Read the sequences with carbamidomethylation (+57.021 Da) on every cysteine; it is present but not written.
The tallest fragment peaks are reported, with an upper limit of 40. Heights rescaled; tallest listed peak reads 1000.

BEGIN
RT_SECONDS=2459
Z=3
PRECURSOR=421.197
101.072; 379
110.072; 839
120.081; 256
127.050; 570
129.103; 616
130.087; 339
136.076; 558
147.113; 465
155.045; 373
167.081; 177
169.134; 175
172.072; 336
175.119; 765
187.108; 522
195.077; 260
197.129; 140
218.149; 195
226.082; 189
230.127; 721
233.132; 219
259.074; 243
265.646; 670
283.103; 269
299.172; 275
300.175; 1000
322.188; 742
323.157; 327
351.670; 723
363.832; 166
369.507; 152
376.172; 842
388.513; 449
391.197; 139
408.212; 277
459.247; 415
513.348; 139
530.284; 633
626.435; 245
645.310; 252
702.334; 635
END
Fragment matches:
| m/z | ion |
|---|---|
| 175.12 | y1 |
| 322.19 | y2 |
| 459.25 | y3 |
| 230.13 | y3++ |
| 530.28 | y4 |
| 265.65 | y4++ |
| 645.31 | y5 |
| 323.16 | y5++ |
| 702.33 | y6 |
| 351.67 | y6++ |
| 408.21 | y7++ |
| 172.07 | b2 |
| 155.05 | b2-NH3 |
| 283.10 | b3-NH3 |
| 101.07 | Imm-Q |
| 110.07 | Imm-H |
| 120.08 | Imm-F |
Best hit: GNQM(+15.99)LGN(+0.98)AHFR 99%
Molecular formula: C52H80N18O17S; Backbone bonds with an ion: 8 of 10; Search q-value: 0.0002; Protein: Large ribosomal subunit protein eL13 (rpl-13, P91128); Protein's organism: Caenorhabditis elegans; Observed mass: 1260.569 Da; Residues whose order the peaks leave open: G1-N2, Q3-M4

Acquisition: Organisms in this study: Caenorhabditis elegans and Homo sapiens. Peptides were produced with trypsin as the protease. For these measurements the instrument was Q Exactive HF and fragmentation was done by HCD.